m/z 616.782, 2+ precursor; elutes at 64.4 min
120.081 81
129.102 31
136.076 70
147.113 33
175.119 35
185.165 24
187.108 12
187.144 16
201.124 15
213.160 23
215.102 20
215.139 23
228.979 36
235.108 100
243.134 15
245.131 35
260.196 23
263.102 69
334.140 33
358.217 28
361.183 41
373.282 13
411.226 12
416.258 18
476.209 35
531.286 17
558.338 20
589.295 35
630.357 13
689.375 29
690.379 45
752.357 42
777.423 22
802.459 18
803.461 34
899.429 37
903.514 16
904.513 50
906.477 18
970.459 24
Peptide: DFAFYLDGER (prob. 0.99)
PTMs: none; Elemental formula: C57H77N13O18; Cleavages seen: 7 of 9; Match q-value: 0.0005; Observed mass: 1231.549 Da
Annotated peaks: 120.081 (F immonium); 136.076 (Y immonium); 175.119 (y1); 235.108 (a2); 263.102 (b2); 334.140 (b3); 361.183 (y3); 476.209 (y4); 589.295 (y5); 752.357 (y6); 899.429 (y7); 970.459 (y8)

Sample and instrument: Conditions of this sample: organism: Metallosphaera javensis; material: whole cells; treatment: none (host monoculture). Cleaved with trypsin. Mass spectrometer Orbitrap Exploris 480, fragmentation HCD.